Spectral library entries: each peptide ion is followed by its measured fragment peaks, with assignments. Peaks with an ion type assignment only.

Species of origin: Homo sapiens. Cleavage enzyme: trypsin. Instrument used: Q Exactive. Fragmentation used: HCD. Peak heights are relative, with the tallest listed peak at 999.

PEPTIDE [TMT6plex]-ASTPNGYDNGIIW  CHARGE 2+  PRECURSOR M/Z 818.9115
136.076 356 imm Y
159.092 94 imm W
172.072 138 internal NG
205.097 394 y1
212.103 90 internal PN
230.077 30 internal DN
230.170 481 intact tag
269.124 66 internal PNG
273.212 61 a1
279.097 46 internal YD
287.098 207 internal DNG
301.207 219 b1
318.182 309 y2
388.240 200 b2
450.163 57 internal NGYD
461.293 156 a3
471.277 142 b3-H2O
488.285 53 y4
489.287 999 b3
547.215 54 internal PNGYD
672.387 71 a5
700.383 293 b5
729.406 55 a6
757.404 487 b6
892.471 149 a7
903.438 53 b7-NH3
920.470 238 b7
1035.496 409 b8
1149.537 210 b9
1178.565 70 a10
1188.547 60 b10-H2O
1189.532 76 b10-NH3
1206.558 612 b10
1291.642 118 a11
1319.643 76 b11
Reliability: almost certain